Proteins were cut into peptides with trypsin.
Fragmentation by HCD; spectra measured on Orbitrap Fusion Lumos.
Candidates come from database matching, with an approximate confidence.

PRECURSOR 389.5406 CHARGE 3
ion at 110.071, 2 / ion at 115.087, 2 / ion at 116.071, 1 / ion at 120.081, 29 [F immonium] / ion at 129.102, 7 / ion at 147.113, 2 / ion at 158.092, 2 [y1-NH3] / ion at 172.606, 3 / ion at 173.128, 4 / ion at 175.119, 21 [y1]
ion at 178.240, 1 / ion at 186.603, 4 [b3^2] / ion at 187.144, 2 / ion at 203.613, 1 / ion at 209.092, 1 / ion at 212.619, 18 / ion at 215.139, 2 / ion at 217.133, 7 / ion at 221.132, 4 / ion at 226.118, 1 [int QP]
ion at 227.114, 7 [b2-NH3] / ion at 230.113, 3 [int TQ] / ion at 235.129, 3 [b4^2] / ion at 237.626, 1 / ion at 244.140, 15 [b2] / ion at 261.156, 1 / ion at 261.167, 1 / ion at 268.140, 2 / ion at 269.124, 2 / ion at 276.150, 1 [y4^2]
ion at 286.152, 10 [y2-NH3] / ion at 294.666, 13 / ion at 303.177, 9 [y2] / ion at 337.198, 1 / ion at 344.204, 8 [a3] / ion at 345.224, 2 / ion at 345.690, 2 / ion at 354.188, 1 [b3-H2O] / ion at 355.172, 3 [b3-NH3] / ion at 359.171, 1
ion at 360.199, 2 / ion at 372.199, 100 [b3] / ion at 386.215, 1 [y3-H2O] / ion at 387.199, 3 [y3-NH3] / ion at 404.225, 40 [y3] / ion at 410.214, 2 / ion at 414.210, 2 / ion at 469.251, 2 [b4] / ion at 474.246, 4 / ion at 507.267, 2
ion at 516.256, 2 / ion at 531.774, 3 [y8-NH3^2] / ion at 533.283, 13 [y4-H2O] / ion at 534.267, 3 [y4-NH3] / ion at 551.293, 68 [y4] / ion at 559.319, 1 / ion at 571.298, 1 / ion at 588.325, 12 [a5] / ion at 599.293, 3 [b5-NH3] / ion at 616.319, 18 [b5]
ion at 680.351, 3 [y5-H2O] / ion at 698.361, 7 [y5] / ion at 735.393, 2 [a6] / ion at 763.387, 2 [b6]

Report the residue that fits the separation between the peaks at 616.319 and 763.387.
With a residue mass of 147.068, phenylalanine (F) matches the gap of 147.068.

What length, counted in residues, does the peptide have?
Length: 9 residues.

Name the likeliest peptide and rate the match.
SRQPFFTQR, very strong, 99%

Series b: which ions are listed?
b2, b3, b4, b5 and b6.

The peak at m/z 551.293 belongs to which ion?
m/z 551.293 is due to y4, that is, the last 4 residues (FTQR), charge 1+.